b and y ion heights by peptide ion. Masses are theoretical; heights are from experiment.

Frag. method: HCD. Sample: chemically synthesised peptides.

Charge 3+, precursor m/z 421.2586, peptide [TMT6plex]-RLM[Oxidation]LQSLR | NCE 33
• 175.12;999 [y1]
• 375.24;739 [y3]
• 503.29;689 [y4]
• 487.79;290 [b6++]
• 616.38;290 [y5]
• 193.64;250 [b1++]
• 444.27;210 [b5++]
• 288.20;130 [y2]
• 544.33;100 [b7++]
• 380.24;90 [b4++]
• 308.69;40 [y5++]
• 250.18;30 [b2++]
• 323.70;30 [b3++]
• 188.12;20 [y3++]

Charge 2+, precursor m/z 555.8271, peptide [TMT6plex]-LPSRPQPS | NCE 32
• 768.40;999 [y7]
• 343.25;869 [b1]
• 203.10;400 [y2]
• 454.78;190 [b6++]
• 342.22;140 [b4++]
• 428.21;110 [y4]
• 683.44;90 [b4]
• 503.31;70 [b7++]
• 527.34;40 [b3]
• 908.55;30 [b6]
• 671.35;20 [y6]

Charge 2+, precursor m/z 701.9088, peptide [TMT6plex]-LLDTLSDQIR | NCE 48
• 416.26;999 [y3]
• 571.37;969 [b3]
• 175.12;949 [y1]
• 343.25;689 [b1]
• 672.41;509 [b4]
• 832.45;360 [y7]
• 456.34;250 [b2]
• 987.56;160 [b7]
• 288.20;150 [y2]
• 785.50;130 [b5]
• 618.32;80 [y5]
• 531.29;70 [y4]
• 731.40;60 [y6]
• 947.48;60 [y8]
• 1060.56;60 [y9]
• 872.53;50 [b6]
• 1115.61;20 [b8]

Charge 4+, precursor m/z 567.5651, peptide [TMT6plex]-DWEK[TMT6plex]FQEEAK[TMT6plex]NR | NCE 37
• 698.38;999 [b11+++]
• 509.29;714 [b4++]
• 641.69;714 [y11+++]
• 359.23;571 [y4++]
• 423.75;571 [y5++]
• 711.38;571 [b7++]
• 175.12;428 [y1]
• 345.20;428 [b1]
• 582.83;428 [b5++]
• 775.90;428 [b8++]
• 646.86;285 [b6++]
• 660.37;285 [b10+++]
• 536.65;143 [y9+++]
• 625.84;143 [y8++]

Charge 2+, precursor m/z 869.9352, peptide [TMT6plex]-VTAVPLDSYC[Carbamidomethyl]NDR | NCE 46
• 430.29;999 [b2]
• 501.32;929 [b3]
• 175.12;839 [y1]
• 329.24;709 [b1]
• 600.39;430 [b4]
• 814.31;370 [y6]
• 290.15;90 [y2]
• 404.19;90 [y3]
• 564.22;60 [y4]
• 1139.48;50 [y9]
• 727.28;40 [y5]
• 925.56;30 [b7]
• 929.34;30 [y7]
• 810.53;10 [b6]
• 1042.43;10 [y8]